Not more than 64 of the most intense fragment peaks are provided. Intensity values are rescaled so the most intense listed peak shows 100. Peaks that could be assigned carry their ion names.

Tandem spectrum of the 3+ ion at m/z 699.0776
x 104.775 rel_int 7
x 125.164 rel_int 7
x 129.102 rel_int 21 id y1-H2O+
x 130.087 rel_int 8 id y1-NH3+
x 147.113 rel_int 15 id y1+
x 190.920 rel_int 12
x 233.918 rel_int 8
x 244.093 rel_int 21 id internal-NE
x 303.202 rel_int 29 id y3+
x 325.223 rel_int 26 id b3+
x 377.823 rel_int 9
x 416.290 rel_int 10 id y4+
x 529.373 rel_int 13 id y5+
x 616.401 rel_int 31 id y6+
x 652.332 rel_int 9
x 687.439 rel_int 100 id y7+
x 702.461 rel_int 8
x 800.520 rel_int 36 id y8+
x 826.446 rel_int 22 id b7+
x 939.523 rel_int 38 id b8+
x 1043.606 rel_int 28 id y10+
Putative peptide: KPVPFQELLNEIASLLGVK
How sure: 0.99
Also possible: n/a
Elemental formula: C98H163N23O27
Monoisotopic mass: 2094.2089 Da
Precursor mass error: +1.0 ppm
Explained intensity: 87%
Bonds covered: 11 of 18
Protein match: DNA-directed RNA polymerase subunit delta (rpoE, P12464)
Location: 29-47
Organism: Bacillus subtilis
Stretches of unproven order: K1-V3, P4-E7, N10-E11, G17-V18

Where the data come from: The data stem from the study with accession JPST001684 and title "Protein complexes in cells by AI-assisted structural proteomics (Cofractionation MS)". Source species: Bacillus subtilis subsp. subtilis str. 168. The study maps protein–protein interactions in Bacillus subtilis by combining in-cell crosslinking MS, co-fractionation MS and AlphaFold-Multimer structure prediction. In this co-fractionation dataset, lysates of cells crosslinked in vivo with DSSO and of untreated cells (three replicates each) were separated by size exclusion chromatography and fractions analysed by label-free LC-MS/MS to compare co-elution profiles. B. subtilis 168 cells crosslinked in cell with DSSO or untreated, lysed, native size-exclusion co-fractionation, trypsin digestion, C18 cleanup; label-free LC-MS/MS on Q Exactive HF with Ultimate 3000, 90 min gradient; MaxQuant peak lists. The digest was prepared with trypsin.